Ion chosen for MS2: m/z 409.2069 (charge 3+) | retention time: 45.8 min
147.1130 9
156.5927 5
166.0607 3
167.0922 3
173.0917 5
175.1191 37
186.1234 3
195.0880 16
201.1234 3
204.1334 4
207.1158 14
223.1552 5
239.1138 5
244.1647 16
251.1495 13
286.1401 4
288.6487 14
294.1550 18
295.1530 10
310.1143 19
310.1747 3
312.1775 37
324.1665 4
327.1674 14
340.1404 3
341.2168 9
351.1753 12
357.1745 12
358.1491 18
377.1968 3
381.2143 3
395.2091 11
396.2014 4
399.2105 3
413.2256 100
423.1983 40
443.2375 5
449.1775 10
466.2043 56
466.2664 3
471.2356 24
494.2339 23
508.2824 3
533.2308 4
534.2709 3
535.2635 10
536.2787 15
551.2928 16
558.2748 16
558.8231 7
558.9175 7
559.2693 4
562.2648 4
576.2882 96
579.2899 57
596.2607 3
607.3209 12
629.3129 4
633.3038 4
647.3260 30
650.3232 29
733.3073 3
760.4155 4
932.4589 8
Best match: [Carbamyl]-LHGDLAYTHR
ID confidence: near certain, 99%
Other contenders: none
Mods: carbamylation on the N-terminus
Molecular formula: C53H80N18O16
Bond coverage: 9 of 9
Species: Homo sapiens
Order not shown by the fragments: none
Peak assignments: {"y3": 413.2256, "y4": 576.2882, "b5": 579.2899, "b4": 466.2043, "int(HGDL)": 423.1983, "y2": 312.1775, "y1": 175.1191, "y5": 647.3260, "b6": 650.3232, "int(HGD)": 310.1143, "b2": 294.1550, "y4-H2O": 558.2748, "a5": 551.2928, "int(HG)": 195.0880, "y3²⁺": 207.1158, "y4²⁺": 288.6487, "b3": 351.1753, "y9³⁺": 357.1745, "y2-NH3": 295.1530, "y9²⁺": 535.2635, "y8": 932.4589, "y2²⁺": 156.5927, "int(TH)": 239.1138, "y5-H2O": 629.3129, "int(GDL)": 286.1401, "y6": 760.4155, "y3-NH3": 396.2014, "y5²⁺": 324.1665, "int(HG-CO)": 167.0922}

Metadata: Material from Homo sapiens was analysed. Proteolytic enzyme: trypsin. These are HCD spectra.